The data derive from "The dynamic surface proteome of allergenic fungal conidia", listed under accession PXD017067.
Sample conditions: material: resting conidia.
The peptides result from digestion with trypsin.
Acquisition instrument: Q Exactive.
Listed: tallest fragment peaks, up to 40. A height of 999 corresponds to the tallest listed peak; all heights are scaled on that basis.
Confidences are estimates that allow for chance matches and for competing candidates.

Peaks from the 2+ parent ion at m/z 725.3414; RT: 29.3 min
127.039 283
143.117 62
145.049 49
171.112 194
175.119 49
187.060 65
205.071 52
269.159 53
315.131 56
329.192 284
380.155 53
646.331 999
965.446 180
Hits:
  VAENAGFDPGYPGR, 0.90
Molecular formula: C64H92N18O21 | Calculated mass: 1448.6684 Da | Precursor error: -0.1 ppm | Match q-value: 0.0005 | Measured neutral mass: 1448.668 Da | Stretches of unproven order: V1-A2, E3-A5, G6-D8, P9-Y11, P12-G13
Fragment assignments:
- a2, 143.117
- b2, 171.112
- y1, 175.119
- int. AEN, 315.131
- y3, 329.192
- y6, 646.331
- y9, 965.446